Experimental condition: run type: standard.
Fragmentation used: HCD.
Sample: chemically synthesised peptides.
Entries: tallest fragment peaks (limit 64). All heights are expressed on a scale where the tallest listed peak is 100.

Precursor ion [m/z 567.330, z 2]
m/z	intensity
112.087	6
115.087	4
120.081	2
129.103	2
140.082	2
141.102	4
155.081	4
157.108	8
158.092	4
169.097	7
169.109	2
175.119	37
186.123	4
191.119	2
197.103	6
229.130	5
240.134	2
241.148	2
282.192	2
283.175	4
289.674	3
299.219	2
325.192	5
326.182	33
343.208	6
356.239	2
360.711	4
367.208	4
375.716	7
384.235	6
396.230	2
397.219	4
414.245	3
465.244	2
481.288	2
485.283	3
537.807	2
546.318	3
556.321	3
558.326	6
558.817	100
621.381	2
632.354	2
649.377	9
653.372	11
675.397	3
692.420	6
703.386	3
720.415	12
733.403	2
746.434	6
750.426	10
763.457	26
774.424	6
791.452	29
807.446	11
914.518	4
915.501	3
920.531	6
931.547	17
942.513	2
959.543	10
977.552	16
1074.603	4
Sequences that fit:
1) RGLGPPAAAPAR, 0.99
Modified residues: none | Theoretical neutral mass: 1132.6465 Da | Matched intensity: 90% | Backbone bonds with an ion: 10 of 11 | Measured neutral mass: 1132.645 Da | Order not fixed by the main ion series: P10-A11
Ion assignments:
112.087 → R-17 immonium
141.102 → int. PA-28
155.081 → int. GP
157.108 → y1-18
158.092 → y1-17
169.097 → int. PA
175.119 → y1
197.103 → b2-17
229.130 → y2-17
240.134 → int. PAA
289.674 → b6^2
299.219 → a3
325.192 → b7^2
326.182 → y3-17
343.208 → y3
356.239 → a4
360.711 → b8^2
367.208 → b4-17
375.716 → y8^2
384.235 → b4
396.230 → b9^2
397.219 → y4-17
414.245 → y4
481.288 → b5
485.283 → y5
556.321 → y6
558.326 → parent-18^2
558.817 → parent-17^2
621.381 → a7
632.354 → b7-17
649.377 → b7
653.372 → y7
692.420 → a8
703.386 → b8-17
720.415 → b8
733.403 → y8-17
750.426 → y8
763.457 → a9
774.424 → b9-17
791.452 → b9
807.446 → y9
920.531 → y10
931.547 → a11
942.513 → b11-17
959.543 → b11
977.552 → y11